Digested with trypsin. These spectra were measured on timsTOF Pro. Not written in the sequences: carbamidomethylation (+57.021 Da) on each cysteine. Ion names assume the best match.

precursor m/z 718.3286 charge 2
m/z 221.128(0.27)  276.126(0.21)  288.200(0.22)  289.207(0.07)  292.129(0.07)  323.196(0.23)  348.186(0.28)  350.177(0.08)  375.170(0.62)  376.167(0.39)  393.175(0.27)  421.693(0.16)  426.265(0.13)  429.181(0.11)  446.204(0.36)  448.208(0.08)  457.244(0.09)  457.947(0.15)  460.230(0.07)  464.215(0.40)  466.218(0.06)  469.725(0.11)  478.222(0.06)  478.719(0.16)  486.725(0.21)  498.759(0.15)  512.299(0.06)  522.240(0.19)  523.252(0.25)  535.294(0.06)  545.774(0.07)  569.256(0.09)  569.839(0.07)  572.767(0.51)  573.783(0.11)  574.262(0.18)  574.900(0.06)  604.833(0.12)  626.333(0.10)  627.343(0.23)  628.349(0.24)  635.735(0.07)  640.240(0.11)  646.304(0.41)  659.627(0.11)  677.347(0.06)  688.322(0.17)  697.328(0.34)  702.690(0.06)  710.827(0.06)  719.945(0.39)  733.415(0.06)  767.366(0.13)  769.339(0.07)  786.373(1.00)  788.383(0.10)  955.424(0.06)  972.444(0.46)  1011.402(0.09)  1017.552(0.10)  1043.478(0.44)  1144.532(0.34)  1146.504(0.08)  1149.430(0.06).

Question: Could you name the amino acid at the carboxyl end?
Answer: It is arginine (R).

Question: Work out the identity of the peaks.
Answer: 288.200 = y2 | 292.129 = b2 | 375.170 = b3-H2O | 393.175 = b3 | 446.204 = b4-H2O | 464.215 = b4 | 478.222 = y7-NH3^2+ | 486.725 = y7^2+ | 512.299 = y4 | 522.240 = y8^2+ | 572.767 = y9^2+ | 626.333 = y5 | 646.304 = y10^2+ | 769.339 = y6-NH3 | 786.373 = y6 | 955.424 = y7-NH3 | 972.444 = y7 | 1011.402 = b8 | 1043.478 = y8 | 1144.532 = y9

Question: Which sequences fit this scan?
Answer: [Carbamyl]-TFTAWCNSHLR (fairly high)

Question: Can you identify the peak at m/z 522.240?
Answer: Peak m/z 522.240 -> y8^2+: the last 8 residues (AWCNSHLR), charge 2+.

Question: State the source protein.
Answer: Actinin alpha 4 (ACTN4, A0AC11CIS0), residues 55 to 65; it is shared, with other genes numbering 6.